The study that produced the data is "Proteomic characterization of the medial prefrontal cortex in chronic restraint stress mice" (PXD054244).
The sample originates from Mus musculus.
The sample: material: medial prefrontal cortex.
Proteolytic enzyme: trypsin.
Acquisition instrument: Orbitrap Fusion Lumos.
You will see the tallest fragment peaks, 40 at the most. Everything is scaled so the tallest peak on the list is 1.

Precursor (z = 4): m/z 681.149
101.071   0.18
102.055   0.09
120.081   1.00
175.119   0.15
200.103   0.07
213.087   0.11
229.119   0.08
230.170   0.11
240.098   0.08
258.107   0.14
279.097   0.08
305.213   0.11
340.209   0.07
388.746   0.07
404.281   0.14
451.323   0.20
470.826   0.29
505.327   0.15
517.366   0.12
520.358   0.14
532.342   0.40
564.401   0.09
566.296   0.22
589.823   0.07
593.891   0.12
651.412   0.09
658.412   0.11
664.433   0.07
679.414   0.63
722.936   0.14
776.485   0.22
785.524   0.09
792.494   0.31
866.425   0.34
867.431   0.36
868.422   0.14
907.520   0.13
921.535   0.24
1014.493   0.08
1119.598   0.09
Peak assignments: 451.323 -> y1 +K[TMTpro], 470.826 -> y3²⁺ +GK[TMTpro], 520.358 -> y4²⁺ +V, 593.891 -> y5²⁺ +F, 658.412 -> y6²⁺ +E, 722.936 -> y7²⁺ +E, 404.281 -> b1 +[TMTpro]-V, 532.342 -> b2 +Q, 679.414 -> b3 +F, 792.494 -> b4 +L, 921.535 -> b5 +E, 651.412 -> a3, 229.119 -> int. EV, 240.098 -> int. EQ-H2O, 258.107 -> int. EQ, 101.071 -> Imm-Q, 102.055 -> Imm-E, 120.081 -> Imm-F, 305.213 -> cleaved tag
Hits:
1. [TMTpro]-VQFLEQEVEEFVGK[TMTpro]K[TMTpro] | secure
PTMs: a TMTpro tag on the N-terminus, a TMTpro tag on K14 and a TMTpro tag on K15; Calculated monoisotopic mass: 2720.5571 Da; Explained intensity: 61%; Organism: Mus musculus; Measured neutral mass: 2720.567 Da